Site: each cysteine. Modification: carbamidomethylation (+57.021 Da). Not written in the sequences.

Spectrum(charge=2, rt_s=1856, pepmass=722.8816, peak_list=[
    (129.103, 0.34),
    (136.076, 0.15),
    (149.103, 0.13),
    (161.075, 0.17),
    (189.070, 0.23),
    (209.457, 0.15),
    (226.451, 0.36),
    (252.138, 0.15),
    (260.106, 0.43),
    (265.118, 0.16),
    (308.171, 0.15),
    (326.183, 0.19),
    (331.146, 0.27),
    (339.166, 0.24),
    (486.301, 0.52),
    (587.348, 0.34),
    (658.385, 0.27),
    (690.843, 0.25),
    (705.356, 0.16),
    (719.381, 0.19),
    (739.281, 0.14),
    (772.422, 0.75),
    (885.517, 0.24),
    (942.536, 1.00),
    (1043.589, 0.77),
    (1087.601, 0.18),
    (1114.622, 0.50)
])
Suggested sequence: GMAAATGINATPTIR (almost certain, 99%)
Matched intensity: 65%
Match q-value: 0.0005
Order not shown by the fragments: G1-M2, P12-R15
Ions assigned: 161.08 [a2], 189.07 [b2], 260.11 [b3], 331.15 [b4], 486.30 [y4], 587.35 [y5], 658.39 [y6], 772.42 [y7], 885.52 [y8], 942.54 [y9], 1043.59 [y10], 1114.62 [y11]

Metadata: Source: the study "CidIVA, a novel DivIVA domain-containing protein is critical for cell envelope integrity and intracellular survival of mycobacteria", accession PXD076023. Conditions of this sample: organism: Mycobacterium smegmatis; material: cell lysate immunoprecipitate; treatment: anti-FLAG pull-down; time: 12 h growth. Cleavage enzyme: trypsin. Which instrument and fragmentation? orbitrap and HCD.